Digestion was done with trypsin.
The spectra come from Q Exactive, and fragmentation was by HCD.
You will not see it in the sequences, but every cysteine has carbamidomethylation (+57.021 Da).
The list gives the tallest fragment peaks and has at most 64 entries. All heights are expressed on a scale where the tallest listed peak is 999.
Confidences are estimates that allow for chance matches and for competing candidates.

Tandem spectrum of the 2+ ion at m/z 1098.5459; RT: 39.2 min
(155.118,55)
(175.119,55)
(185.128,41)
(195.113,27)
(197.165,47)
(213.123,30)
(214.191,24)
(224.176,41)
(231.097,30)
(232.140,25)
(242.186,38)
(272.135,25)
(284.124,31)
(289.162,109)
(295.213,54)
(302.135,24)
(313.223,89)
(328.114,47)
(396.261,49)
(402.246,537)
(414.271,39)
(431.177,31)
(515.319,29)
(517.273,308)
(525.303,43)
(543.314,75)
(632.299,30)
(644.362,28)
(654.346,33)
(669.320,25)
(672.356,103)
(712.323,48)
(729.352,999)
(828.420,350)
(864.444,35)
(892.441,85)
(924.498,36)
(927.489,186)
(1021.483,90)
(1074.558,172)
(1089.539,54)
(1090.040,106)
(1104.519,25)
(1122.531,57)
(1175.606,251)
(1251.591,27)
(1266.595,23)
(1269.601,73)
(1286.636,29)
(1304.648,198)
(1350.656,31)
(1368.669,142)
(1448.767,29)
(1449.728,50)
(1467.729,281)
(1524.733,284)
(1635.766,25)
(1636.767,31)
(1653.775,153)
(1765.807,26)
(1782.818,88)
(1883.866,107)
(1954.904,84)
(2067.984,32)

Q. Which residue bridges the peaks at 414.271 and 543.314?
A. The residue mass of glutamate (E) is 129.043, which matches the gap of 129.043.

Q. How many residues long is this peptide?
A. It contains 20 residues.

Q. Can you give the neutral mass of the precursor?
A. 2195.077 Da, found by subtracting 1.00728 from the m/z and multiplying the difference by 2.

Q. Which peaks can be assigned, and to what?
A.
729.352: y7
402.246: y4
828.420: y8
517.273: y5
1524.733: y14
1467.729: b13
1175.606: y11
1304.648: y12
927.489: y9
1074.558: y10
1653.775: y15
1368.669: b12
289.162: y3
1883.866: y17
1090.040: precursor-NH3++
672.356: b6
1021.483: b9
313.223: b3
1782.818: y16
892.441: b8
1954.904: y18
543.314: b5
1269.601: b11
1122.531: b10
175.119: y1
295.213: b3-H2O
1089.539: precursor-H2O++
1449.728: b13-H2O
396.261: b4-H2O
712.323: y7-NH3
328.114: PDD internal
525.303: b5-H2O
224.176: b2-H2O
185.128: LA internal
414.271: b4
242.186: b2
864.444: a8
654.346: b6-H2O
2067.984: y19
431.177: ATEE internal
1636.767: y15-H2O iso1
1350.656: b12-H2O
284.124: ATE-H2O internal
231.097: TE internal
632.299: y6
1286.636: y12-H2O
515.319: a5
644.362: a6
1251.591: b11-H2O
1635.766: y15-H2O
1104.519: b10-H2O
272.135: y3-NH3
232.140: y2
302.135: ATE internal
214.191: a2

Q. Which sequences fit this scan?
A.
1. KLATEEGYETFVVPDDIGGR (prob. 0.99)